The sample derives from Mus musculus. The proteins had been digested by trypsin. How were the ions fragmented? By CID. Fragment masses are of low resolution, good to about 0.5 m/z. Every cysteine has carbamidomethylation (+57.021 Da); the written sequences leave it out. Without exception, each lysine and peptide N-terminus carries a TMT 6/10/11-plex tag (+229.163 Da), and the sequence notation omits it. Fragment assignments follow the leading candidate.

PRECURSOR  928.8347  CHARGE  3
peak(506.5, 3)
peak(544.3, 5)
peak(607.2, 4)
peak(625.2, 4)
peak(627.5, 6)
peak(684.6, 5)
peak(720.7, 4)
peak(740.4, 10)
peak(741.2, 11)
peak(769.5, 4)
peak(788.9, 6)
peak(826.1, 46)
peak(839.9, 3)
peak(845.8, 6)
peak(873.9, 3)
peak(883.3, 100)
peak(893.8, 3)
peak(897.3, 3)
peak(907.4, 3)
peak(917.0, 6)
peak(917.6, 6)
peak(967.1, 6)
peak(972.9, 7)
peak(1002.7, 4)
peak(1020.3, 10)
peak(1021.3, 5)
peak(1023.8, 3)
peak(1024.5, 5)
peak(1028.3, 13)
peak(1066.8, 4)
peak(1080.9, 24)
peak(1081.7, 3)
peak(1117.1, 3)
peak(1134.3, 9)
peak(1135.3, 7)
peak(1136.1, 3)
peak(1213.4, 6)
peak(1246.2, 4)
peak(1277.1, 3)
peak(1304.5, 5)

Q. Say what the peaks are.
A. 883.3 (b13++), 826.1 (b12++), 1080.9 (b17++), 741.2 (b10++), 1020.3 (y10), 1134.3 (y11), 1135.3 (y11 isotope), 967.1 (b15++), 1021.3 (y10 isotope), 1304.5 (y13), 769.5 (b11++), 625.2 (y6), 607.2 (y6-H2O), 1023.8 (b16++)

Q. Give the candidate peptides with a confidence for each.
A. FQEHLQLQNLGINPANIGFSTLT
Reliability: 99%

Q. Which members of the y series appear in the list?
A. y6, y10, y11 and y13.

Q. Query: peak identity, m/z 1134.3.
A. Ion y11 is the peak at m/z 1134.3: the last 11 residues (NPANIGFSTLT), charge 1+.

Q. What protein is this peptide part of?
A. Clathrin heavy chain 1 (Cltc, Q68FD5), residues 9 to 31; number of other genes with the same peptide: 1.

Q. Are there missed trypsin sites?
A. No missed cleavages.